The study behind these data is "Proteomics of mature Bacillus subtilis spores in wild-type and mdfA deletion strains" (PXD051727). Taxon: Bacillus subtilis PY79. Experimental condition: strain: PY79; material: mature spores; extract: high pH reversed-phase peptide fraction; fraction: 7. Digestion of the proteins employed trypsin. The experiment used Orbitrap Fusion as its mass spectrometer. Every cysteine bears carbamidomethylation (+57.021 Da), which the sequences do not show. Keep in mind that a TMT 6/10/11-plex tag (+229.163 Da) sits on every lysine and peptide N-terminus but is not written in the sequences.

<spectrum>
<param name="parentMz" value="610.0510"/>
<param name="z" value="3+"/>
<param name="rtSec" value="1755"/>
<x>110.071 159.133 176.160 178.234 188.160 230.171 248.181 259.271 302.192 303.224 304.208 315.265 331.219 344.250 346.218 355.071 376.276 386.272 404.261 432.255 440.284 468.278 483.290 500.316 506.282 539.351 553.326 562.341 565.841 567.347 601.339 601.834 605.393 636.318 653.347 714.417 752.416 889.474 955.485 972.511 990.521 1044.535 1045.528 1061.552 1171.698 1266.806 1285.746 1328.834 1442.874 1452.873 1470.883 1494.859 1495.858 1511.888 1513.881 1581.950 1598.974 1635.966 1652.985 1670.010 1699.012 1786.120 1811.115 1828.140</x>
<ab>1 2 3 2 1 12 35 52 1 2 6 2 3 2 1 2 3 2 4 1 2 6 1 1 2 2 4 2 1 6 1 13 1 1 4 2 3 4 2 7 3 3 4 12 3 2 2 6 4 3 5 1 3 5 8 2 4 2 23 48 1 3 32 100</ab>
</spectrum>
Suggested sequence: RNPVNVKGEK - good, 90%
PTMs: only the fixed ones
Elemental formula: C72[13C]12H145N20[15N]3O21
Precursor error: +0.7 ppm
Cleavages seen: 4 of 9
From protein: Succinate dehydrogenase iron-sulfur subunit (sdhB, P08066)
Protein positions: 45-54
Organism: Bacillus subtilis
Annotation:
mz,ion
230.171,tag ion
376.276,y1
386.272,b1
483.290,b2-17
500.316,b2
562.341,y3
1266.806,b7
1328.834,y8
1442.874,y9
1452.873,b9
1828.140,precursor